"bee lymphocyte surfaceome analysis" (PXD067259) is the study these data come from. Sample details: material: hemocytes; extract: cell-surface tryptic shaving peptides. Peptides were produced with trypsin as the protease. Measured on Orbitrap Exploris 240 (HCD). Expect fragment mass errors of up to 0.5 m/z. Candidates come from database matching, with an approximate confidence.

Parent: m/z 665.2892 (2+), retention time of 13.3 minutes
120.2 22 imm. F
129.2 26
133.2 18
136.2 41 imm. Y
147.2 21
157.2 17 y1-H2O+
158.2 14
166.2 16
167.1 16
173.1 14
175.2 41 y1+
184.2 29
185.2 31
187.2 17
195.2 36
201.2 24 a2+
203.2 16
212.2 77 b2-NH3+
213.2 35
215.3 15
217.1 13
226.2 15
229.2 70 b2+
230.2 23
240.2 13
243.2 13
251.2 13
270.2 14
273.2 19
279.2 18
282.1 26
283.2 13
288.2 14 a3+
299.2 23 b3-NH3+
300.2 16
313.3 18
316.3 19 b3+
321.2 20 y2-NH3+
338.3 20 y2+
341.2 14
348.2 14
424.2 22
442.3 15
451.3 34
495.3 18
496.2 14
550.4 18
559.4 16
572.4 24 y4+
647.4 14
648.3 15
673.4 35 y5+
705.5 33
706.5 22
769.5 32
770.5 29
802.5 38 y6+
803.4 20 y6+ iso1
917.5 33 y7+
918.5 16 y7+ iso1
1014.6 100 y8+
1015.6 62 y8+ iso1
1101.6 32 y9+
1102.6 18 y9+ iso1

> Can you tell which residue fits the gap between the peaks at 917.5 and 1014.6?
The gap equals 97.1 and corresponds to proline (P), which has a residue mass of 97.1.

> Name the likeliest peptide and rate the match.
{"NNSPDETSFYR": "almost certain"}

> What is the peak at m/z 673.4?
The ion y5+ gives the peak at m/z 673.4; it corresponds to the last 5 residues (TSFYR), charge 1+.

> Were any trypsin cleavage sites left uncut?
Missed cleavages: none.